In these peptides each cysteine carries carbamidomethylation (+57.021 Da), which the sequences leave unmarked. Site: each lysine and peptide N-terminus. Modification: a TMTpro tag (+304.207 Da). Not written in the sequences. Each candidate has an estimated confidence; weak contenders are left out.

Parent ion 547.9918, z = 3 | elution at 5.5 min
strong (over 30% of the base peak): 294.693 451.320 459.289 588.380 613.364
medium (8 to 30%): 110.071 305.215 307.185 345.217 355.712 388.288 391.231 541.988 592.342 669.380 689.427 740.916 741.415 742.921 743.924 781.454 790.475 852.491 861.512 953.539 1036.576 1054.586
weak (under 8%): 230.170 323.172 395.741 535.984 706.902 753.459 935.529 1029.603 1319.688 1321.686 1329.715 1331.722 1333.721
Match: PGPGPAATTHK [confident, 99%]
Matched intensity: 73%
Bond coverage: 7 of 10
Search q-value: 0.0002
Protein: Spastin (Spast, Q9QYY8)
Position in protein: 278-288
Taxon: Mus musculus
Fragment assignments:
ion	m/z
H immonium	110.071
y2^2	294.693
cleaved tag	305.215
internal-PGPA	323.172
y3^2	345.217
y4^2	395.741
y1	451.320
b2	459.289
p-H2O^3	541.988
y2	588.380
y9^2	592.342
b4	613.364
y3	689.427
a6	753.459
b6	781.454
y4	790.475
b7	852.491
y5	861.512
b8-H2O	935.529
b8	953.539
y7	1029.603
b9-H2O	1036.576
b9	1054.586

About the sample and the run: The sample under study is from Mus musculus. The study develops a luminescence-based high-throughput assay for GLUT4 translocation and identifies a small-molecule insulin sensitizer that acts through Unc119 proteins, independently of PPAR. Proteomics samples were TMTpro 16-plex labelled, pooled and fractionated, so each run holds a mix of conditions. Reduction, alkylation, SP3 cleanup, trypsin/Lys-C digestion, TMTpro-16plex labelling, pooling, basic pH reverse-phase fractionation (24 fractions, 12 analysed), stage-tip desalting, LC-MS/MS on Orbitrap Eclipse. The sample: multiplex: pooled TMTpro-16plex channels of mixed experimental conditions. Enzymatic digestion was performed using trypsin. MS2 spectra: HCD, acquired on Orbitrap Eclipse.